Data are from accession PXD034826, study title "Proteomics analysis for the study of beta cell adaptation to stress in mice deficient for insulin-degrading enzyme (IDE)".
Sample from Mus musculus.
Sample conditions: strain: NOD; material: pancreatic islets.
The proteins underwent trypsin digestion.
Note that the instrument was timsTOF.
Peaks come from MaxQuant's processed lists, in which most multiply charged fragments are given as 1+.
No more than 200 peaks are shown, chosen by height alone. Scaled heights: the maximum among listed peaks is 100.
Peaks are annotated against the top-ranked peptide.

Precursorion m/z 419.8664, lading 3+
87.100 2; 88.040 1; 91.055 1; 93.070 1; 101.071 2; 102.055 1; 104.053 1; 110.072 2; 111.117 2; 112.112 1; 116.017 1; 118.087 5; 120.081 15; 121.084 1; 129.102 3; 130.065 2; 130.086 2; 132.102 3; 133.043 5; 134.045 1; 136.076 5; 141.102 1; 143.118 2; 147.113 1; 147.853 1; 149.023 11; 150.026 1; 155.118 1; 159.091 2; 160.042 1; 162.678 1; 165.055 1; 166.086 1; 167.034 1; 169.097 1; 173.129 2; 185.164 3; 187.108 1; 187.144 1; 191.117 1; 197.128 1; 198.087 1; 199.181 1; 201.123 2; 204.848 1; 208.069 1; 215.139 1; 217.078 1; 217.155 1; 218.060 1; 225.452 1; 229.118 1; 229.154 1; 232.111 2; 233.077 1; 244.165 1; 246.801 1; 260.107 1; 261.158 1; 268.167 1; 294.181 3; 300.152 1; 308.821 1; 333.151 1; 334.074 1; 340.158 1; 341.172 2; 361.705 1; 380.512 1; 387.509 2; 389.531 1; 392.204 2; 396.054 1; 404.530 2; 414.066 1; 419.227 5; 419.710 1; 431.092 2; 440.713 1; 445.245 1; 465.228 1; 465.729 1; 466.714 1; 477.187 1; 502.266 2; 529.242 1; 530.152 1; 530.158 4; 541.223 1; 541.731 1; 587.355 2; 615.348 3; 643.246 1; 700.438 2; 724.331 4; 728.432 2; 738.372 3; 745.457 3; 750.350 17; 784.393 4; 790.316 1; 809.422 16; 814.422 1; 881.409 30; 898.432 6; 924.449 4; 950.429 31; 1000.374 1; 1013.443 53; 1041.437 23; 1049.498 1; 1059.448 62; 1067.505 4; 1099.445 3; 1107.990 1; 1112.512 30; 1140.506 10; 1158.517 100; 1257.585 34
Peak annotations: y1 (147.113), y2 (294.181), y8^2 (529.242), y9 (1158.517), b2 (201.123), y1-18 (129.102), y1-17 (130.086), y9-18 (1140.506), a2 (173.129), p (1257.585), E immonium (102.055), M immonium (104.053), F immonium (120.081), Y immonium (136.076), F immonium M+1 (121.084)
Possible sequences:
- VTNPMEYEFK: 80%
Precursor neutral mass: 1256.577 Da